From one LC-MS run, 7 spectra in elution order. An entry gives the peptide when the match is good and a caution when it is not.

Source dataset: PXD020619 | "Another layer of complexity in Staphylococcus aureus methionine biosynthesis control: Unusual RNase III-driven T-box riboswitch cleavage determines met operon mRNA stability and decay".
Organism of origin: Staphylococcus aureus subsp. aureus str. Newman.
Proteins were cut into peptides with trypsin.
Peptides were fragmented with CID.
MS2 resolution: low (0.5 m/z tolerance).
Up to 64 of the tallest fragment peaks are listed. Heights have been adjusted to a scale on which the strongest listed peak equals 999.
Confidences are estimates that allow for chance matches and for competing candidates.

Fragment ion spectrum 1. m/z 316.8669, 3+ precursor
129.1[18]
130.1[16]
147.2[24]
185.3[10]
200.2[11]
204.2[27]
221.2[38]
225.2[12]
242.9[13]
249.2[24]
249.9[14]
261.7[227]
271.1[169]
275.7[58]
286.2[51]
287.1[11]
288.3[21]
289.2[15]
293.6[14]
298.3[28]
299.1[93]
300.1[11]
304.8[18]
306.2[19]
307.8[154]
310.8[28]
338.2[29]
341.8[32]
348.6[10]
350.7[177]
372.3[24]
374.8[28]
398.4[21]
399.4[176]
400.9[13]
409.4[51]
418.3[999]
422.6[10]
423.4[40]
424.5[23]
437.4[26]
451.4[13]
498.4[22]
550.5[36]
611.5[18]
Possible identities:
#1 ISHLVLTR[+10.0083], 0.50
#2 ISHIVLTR[+10.0083], 0.50
Fragment annotation (top candidate): 275.7 b5++; 286.2 y2; 338.2 b3; 374.8 y6++; 399.4 y3; 409.4 y7-H2O++; 418.3 y7++; 498.4 y4; 550.5 b5

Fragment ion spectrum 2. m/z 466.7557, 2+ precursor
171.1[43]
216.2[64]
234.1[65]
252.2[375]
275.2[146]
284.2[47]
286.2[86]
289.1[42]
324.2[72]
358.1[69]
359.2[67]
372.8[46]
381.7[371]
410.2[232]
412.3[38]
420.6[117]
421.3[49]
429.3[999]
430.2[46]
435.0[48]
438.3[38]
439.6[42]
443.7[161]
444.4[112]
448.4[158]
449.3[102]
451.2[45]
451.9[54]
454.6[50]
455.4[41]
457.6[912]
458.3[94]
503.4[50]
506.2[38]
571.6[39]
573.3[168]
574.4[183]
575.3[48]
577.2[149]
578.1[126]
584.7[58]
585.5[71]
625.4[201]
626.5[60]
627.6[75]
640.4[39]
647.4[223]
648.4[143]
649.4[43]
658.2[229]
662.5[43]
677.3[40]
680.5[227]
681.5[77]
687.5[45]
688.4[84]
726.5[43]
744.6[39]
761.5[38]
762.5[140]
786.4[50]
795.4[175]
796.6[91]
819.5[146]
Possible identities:
#1 DENVLSKK, 0.45
#2 K[+8.0142]LQEAAHQ, 0.10
#3 anything else, 0.45
Fragment annotation (top candidate): 275.2 y2; 457.6 parent-H2O++; 574.4 y5; 575.3 y5 iso1; 640.4 b6-H2O; 658.2 b6; 688.4 y6; 786.4 b7

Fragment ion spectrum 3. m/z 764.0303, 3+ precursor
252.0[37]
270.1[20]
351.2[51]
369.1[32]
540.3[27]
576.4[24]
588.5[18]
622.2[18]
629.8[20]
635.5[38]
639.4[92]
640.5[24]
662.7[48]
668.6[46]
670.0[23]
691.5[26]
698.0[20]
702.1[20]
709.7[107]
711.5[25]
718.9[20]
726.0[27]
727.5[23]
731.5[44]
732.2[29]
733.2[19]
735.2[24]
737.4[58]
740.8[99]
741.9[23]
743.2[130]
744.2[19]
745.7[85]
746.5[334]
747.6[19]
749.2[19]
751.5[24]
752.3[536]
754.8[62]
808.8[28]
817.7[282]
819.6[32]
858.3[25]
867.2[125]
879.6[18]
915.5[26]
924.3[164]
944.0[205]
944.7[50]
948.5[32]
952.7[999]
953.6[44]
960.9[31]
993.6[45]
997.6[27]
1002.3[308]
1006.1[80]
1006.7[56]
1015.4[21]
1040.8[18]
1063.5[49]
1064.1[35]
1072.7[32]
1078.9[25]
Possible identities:
#1 [+57.0215]-ETVGNVTDNKNLENEGKEDK, 0.70
#2 anything else, 0.30
Fragment annotation: 369.1 b3-H2O; 540.3 b5-H2O; 576.4 y5; 639.4 b6-H2O; 640.5 b6-H2O iso1; 709.7 y12++; 817.7 y14++; 867.2 y15++; 924.3 y16++; 948.5 y8; 952.7 y17++; 1002.3 y18++; 1006.1 b18-H2O++; 1072.7 b19++

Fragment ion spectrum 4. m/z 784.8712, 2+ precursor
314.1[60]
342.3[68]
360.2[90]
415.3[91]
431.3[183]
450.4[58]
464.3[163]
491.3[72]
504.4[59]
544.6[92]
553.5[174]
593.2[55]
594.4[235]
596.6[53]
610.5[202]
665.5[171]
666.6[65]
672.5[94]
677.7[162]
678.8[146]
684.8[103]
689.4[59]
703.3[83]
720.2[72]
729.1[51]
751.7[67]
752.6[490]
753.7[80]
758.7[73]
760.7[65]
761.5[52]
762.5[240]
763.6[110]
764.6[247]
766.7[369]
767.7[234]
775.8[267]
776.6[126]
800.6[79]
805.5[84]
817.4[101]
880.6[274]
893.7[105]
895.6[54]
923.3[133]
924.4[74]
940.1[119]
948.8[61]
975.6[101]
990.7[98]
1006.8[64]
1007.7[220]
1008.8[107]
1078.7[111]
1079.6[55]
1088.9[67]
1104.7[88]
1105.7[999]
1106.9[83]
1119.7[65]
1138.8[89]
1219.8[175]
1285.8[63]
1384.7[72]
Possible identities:
#1 YGENPQQSAYFVR[+10.0083], 0.99
Fragment annotation: 431.3 y3; 464.3 b4; 553.5 y9++; 594.4 y4; 610.5 y10++; 665.5 y5; 666.6 y5 iso1; 672.5 b6-NH3; 689.4 b6; 752.6 y6; 753.7 y6 iso1; 817.4 b7; 880.6 y7; 975.6 b9; 990.7 y8-H2O; 1105.7 y9; 1106.9 y9 iso1; 1138.8 b10; 1219.8 y10; 1285.8 b11; 1384.7 b12

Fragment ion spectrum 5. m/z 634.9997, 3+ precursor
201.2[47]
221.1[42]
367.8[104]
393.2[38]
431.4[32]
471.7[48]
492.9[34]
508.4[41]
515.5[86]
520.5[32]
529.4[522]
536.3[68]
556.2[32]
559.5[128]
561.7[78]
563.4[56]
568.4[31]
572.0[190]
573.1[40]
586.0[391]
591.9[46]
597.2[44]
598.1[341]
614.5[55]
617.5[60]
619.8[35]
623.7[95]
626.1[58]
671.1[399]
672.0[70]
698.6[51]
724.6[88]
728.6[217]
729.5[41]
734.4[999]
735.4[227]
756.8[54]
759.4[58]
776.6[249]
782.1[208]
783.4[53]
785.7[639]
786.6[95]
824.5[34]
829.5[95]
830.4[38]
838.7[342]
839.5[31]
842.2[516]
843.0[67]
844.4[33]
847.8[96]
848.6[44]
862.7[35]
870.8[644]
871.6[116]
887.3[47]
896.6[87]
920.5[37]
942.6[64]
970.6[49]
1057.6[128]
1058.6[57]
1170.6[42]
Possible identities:
#1 YGLNDPVATQYLHYLK[+8.0142], 0.99
Fragment annotation: 221.1 b2; 431.4 y3; 563.4 b5; 568.4 y4; 671.1 y11++; 728.6 y12++; 759.4 b7; 776.6 y13-H2O++; 785.7 y13++; 842.2 y14++; 844.4 y6; 870.8 y15++

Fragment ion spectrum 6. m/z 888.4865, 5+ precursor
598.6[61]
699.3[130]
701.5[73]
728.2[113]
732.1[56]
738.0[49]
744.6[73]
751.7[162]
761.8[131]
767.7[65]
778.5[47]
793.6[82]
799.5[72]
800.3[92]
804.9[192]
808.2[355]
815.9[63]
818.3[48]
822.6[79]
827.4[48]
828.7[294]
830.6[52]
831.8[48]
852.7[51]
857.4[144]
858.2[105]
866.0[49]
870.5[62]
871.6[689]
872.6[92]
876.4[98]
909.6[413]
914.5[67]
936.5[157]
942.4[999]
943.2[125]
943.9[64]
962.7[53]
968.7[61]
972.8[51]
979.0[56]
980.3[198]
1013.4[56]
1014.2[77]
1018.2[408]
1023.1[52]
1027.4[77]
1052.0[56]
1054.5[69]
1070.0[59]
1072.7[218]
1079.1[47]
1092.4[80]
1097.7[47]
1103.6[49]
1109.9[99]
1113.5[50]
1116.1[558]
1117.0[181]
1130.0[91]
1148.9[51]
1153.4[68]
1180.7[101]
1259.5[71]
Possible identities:
#1 FGEPSK[+8.0142]EAQEIYNIVLEAETSAIQAIK[+8.0142]PGIPLK[+8.0142]DIDHIAR[+10.0083], 0.75
#2 anything else, 0.25
Fragment annotation: 728.2 y20+++; 751.7 b13++; 761.8 y21+++; 800.3 y14++; 804.9 y22+++; 808.2 b14++; 828.7 y23+++; 857.4 b15++; 871.6 y24+++; 909.6 y25+++; 942.4 y26+++; 980.3 y27+++; 1018.2 y28+++

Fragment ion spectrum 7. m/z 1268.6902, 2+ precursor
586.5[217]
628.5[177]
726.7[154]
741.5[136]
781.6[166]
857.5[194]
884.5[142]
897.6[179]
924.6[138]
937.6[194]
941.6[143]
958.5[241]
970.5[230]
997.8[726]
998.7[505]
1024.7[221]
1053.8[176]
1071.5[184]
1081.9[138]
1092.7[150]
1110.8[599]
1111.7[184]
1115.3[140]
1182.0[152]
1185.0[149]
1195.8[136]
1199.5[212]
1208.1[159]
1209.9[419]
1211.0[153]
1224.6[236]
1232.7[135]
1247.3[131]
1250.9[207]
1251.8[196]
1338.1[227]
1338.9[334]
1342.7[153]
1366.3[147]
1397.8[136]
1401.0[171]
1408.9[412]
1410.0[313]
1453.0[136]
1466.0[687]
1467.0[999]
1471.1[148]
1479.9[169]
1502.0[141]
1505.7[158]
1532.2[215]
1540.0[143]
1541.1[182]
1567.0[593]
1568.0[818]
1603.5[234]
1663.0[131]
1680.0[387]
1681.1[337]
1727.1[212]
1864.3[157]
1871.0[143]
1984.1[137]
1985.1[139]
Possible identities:
#1 AMLEDLAILTGAQVITDDLGLDLK[+8.0142], 0.99
Fragment annotation: 726.7 b7-H2O; 781.6 y7; 857.5 b8; 970.5 b9; 997.8 y9; 998.7 y9 iso1; 1053.8 b10-H2O; 1071.5 b10; 1092.7 y10-H2O; 1110.8 y10; 1111.7 y10 iso1; 1209.9 y11; 1211.0 y11 iso1; 1338.1 y12; 1408.9 y13; 1410.0 y13 iso1; 1466.0 y14; 1540.0 b15; 1567.0 y15; 1663.0 y16-NH3; 1680.0 y16; 1681.1 y16 iso1; 1864.3 y18; 1871.0 b18; 1984.1 b19; 1985.1 b19 iso1